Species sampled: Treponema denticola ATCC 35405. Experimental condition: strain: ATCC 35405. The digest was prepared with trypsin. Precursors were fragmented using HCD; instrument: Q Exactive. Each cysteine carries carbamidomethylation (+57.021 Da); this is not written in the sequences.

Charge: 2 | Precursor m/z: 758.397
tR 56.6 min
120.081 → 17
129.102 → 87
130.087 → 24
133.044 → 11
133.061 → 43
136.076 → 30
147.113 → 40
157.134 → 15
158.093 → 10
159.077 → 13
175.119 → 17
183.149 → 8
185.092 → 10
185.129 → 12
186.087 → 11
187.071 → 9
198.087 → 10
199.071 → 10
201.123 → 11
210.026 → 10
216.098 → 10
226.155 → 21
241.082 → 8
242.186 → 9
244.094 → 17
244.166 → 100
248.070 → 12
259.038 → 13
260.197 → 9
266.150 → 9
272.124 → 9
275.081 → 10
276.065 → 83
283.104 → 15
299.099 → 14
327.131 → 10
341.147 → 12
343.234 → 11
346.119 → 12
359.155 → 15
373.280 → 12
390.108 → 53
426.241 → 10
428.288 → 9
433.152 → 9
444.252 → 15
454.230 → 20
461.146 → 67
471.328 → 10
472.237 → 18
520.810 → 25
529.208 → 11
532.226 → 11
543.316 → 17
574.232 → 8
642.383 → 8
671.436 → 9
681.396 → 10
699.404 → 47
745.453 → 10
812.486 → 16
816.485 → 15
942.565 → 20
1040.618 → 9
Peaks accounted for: 129.10: y1-H2O; 130.09: y1-NH3; 133.04: immonium C(cam); 147.11: y1; 226.16: y2-H2O; 244.17: y2; 248.07: a2; 272.12: internal GVD; 276.07: b2; 343.23: y3; 346.12: internal CNA; 359.16: internal GVDS; 390.11: b3; 428.29: internal SIKV; 433.15: a4; 461.15: b4; 471.33: y4; 574.23: b5; 942.57: y9
Peptide matches:
1. DCNALGVDSIKVPK	99%
PTMs: only the fixed ones
Molecular formula: C64H110N18O22S
Theoretical neutral mass: 1514.7763 Da
Explained intensity: 49%
Bonds covered: 8 of 13
Taxon: Treponema denticola
Measured neutral mass: 1514.779 Da
Residues the ladder does not order: D1-C2, G6-I10